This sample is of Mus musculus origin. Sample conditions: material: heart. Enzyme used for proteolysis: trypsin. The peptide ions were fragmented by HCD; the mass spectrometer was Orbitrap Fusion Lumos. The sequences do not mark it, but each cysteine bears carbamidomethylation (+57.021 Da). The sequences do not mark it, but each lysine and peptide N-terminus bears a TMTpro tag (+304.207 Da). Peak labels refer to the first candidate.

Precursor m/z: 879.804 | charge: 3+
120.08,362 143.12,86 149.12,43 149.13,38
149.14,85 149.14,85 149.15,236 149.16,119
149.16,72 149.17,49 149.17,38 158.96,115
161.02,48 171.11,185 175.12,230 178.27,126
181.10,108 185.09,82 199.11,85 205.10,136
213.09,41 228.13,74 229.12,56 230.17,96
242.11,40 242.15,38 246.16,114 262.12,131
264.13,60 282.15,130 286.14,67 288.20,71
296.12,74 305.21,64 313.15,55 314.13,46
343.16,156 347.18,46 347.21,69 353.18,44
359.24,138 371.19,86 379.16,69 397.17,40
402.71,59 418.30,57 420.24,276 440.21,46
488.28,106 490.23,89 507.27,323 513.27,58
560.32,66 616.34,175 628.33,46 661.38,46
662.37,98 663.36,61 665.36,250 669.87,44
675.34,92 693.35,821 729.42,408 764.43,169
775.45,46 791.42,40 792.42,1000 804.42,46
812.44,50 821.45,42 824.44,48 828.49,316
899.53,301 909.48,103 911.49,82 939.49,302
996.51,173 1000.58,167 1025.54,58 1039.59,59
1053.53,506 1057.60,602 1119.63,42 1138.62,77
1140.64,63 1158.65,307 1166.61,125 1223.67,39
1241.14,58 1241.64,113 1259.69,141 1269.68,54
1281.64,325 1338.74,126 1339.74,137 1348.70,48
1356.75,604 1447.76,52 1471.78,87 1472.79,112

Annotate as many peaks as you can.
b4 at 792.42 | b3 at 693.35 | y13 at 1356.75 | y10 at 1057.60 | b7 at 1053.53 | y6 at 729.42 | immonium F at 120.08 | b9 at 1281.64 | b2 at 507.27 | y7 at 828.49 | y11 at 1158.65 | b5 at 939.49 | y8 at 899.53 | b1 at 420.24 | a3 at 665.36 | y1 at 175.12 | internal GI at 171.11 | y5 at 616.34 | b6 at 996.51 | a4 at 764.43 | y9 at 1000.58 | internal GGID at 343.16 | y12 at 1259.69 | y3 at 359.24 | y13-H2O isotope at 1339.74 | internal FG at 205.10 | internal FGG at 262.12 | y13-H2O at 1338.74 | b8 at 1166.61 | y2 at 246.16 | y14 isotope at 1472.79 | internal PT-H2O at 181.10 | y4 at 488.28 | b3-H2O at 675.34 | y14 at 1471.78 | internal GI-CO at 143.12 | internal LQE at 371.19 | internal PT at 199.11 | a5 at 911.49 | internal DP-CO at 185.09 | a8 at 1138.62 | internal GGI at 228.13 | internal DPT-H2O at 296.12 | internal GID at 286.14 | intact tag at 305.21 | y11-H2O at 1140.64 | y10-H2O at 1039.59 | a7 at 1025.54 | internal ID at 229.12 | y16-H2O++ at 812.44 | internal DPT at 314.13 | internal LQE-H2O at 353.18 | y13-H2O++ at 669.87 | y16++ at 821.45 | internal DP at 213.09 | internal LQ at 242.15

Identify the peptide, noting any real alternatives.
DSWVFGGIDPTTGTAVLQEIAR
Match probability: 0.99
Other possibilities: none

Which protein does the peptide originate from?
N-acetylated-alpha-linked acidic dipeptidase 2 (Naalad2, Q9CZR2), residues 369 to 390.

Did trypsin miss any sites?
No missed sites.

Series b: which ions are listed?
b1, b2, b3, b4, b5, b6, b7, b8 and b9.